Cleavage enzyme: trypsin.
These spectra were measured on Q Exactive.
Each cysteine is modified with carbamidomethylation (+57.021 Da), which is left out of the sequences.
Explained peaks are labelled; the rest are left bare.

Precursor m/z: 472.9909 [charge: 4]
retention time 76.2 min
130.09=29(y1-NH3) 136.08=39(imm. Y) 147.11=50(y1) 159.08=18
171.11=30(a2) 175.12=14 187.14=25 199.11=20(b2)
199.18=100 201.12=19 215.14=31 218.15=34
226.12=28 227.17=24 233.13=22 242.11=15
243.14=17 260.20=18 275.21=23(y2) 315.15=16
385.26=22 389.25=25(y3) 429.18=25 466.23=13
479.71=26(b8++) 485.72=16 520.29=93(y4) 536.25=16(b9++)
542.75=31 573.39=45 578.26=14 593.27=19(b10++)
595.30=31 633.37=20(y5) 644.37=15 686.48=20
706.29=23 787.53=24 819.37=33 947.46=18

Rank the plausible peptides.
TPYVCHAELNAIMNKK
Probability: 99%

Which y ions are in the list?
y1, y2, y3, y4 and y5.

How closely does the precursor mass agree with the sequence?
We calculate m/z 472.9907, so the error is +0.5 ppm.